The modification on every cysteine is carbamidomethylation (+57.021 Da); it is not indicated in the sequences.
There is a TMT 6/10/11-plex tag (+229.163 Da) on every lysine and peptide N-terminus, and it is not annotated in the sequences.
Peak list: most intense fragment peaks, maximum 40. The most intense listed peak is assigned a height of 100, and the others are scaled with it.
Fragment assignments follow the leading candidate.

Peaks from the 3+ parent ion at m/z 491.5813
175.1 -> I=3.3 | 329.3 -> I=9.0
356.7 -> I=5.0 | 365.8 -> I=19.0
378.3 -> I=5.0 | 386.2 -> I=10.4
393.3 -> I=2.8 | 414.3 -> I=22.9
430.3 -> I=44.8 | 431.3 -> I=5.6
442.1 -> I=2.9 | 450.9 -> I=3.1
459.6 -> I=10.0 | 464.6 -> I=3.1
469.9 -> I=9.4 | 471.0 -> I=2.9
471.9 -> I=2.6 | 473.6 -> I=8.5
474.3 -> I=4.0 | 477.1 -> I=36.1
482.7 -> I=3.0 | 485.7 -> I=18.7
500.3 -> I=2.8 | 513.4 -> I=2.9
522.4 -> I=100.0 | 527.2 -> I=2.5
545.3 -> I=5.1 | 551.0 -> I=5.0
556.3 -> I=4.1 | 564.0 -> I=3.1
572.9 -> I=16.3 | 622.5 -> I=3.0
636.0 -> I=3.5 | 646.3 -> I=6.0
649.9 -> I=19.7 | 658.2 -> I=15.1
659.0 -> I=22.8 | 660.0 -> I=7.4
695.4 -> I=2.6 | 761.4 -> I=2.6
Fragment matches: 175.1 = y1 +R, 329.3 = y3 +PG, 430.3 = y4 +T, 545.3 = y5 +D, 646.3 = y6 +T, 761.4 = y7 +D, 459.6 = y8++ +R, 393.3 = b1 +Y, 556.3 = b2 +Y, 356.7 = b3++ +R, 414.3 = b4++ +D, 522.4 = b6++ +TD, 572.9 = b7++ +T, 649.9 = b9++ +PG, 527.2 = y5-H2O, 695.4 = b3-NH3, 485.7 = parent-H2O+++, 431.3 = y4 M+1
Possible identities: {"YYRDTDTPGR": "confident, 99%"}
Modified residues: only the fixed ones | Calculated mass: 1471.7258 Da | Matched intensity: 62% | Backbone bonds with an ion: 8 of 9 | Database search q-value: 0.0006 | Measured neutral mass: 1471.722 Da | Stretches of unproven order: P8-G9

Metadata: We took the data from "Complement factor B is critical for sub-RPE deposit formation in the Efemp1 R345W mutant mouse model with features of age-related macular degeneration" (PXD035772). Organism: Mus musculus. The proteins underwent trypsin digestion. Instrument: Orbitrap Fusion Lumos; fragmentation: CID. Fragment masses are of low resolution, good to about 0.5 m/z.